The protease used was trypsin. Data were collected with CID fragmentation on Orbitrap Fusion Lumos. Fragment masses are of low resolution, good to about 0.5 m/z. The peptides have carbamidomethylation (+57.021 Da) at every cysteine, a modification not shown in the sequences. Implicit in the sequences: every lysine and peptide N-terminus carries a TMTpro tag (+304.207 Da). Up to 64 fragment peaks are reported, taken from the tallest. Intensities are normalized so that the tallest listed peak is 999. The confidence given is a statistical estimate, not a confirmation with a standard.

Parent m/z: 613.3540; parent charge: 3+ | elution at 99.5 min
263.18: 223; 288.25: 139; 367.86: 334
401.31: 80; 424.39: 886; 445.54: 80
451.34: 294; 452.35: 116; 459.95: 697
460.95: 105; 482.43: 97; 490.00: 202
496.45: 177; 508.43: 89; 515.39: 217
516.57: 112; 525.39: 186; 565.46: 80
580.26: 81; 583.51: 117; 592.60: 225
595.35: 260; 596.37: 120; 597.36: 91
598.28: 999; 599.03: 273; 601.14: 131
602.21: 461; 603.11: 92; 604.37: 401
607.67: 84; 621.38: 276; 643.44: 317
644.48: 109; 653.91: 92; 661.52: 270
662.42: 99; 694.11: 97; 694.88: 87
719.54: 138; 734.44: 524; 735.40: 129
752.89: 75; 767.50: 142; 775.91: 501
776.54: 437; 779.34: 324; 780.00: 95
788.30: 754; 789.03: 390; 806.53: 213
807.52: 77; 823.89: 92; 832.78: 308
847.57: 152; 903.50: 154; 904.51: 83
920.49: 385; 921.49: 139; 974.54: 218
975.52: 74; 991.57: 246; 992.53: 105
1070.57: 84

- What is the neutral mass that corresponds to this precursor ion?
  1837.040 Da. Working: subtract the proton mass 1.00728 from the m/z, then multiply by 3.

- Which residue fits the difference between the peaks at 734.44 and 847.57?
  The observed gap, 113.13, agrees with the residue mass of leucine or isoleucine (L/I), 113.08.

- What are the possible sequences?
  STQLLANYQNLLR
Confidence in the match: 99%

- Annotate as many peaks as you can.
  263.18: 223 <?>; 288.25: 139 <y2>; 367.86: 334 <b4²⁺>
401.31: 80 <y3>; 424.39: 886 <?>; 445.54: 80 <?>
451.34: 294 <?>; 452.35: 116 <?>; 459.95: 697 <b6²⁺>
460.95: 105 <?>; 482.43: 97 <?>; 490.00: 202 <?>
496.45: 177 <y8²⁺>; 508.43: 89 <?>; 515.39: 217 <y4>
516.57: 112 <?>; 525.39: 186 <?>; 565.46: 80 <?>
580.26: 81 <?>; 583.51: 117 <?>; 592.60: 225 <?>
595.35: 260 <?>; 596.37: 120 <?>; 597.36: 91 <?>
598.28: 999 <b8²⁺>; 599.03: 273 <?>; 601.14: 131 <?>
602.21: 461 <?>; 603.11: 92 <?>; 604.37: 401 <b3-NH3>
607.67: 84 <p-H2O³⁺>; 621.38: 276 <b3>; 643.44: 317 <y5>
644.48: 109 <y5 M+1>; 653.91: 92 <?>; 661.52: 270 <?>
662.42: 99 <?>; 694.11: 97 <?>; 694.88: 87 <?>
719.54: 138 <b10²⁺>; 734.44: 524 <b4>; 735.40: 129 <b4 M+1>
752.89: 75 <?>; 767.50: 142 <?>; 775.91: 501 <b11²⁺>
776.54: 437 <?>; 779.34: 324 <?>; 780.00: 95 <?>
788.30: 754 <?>; 789.03: 390 <?>; 806.53: 213 <y6>
807.52: 77 <y6 M+1>; 823.89: 92 <?>; 832.78: 308 <b12²⁺>
847.57: 152 <b5>; 903.50: 154 <y7-NH3>; 904.51: 83 <y7-NH3 M+1>
920.49: 385 <y7>; 921.49: 139 <y7 M+1>; 974.54: 218 <y8-NH3>
975.52: 74 <y8-NH3 M+1>; 991.57: 246 <y8>; 992.53: 105 <y8 M+1>
1070.57: 84 <?>

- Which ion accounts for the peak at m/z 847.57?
  The signal at m/z 847.57 is annotated b5: the first 5 residues (STQLL), charge 1+.

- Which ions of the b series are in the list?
  b3, b4, b5, b6, b8, b10, b11 and b12.

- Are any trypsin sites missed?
  There are none.

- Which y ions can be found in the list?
  y2, y3, y4, y5, y6, y7 and y8.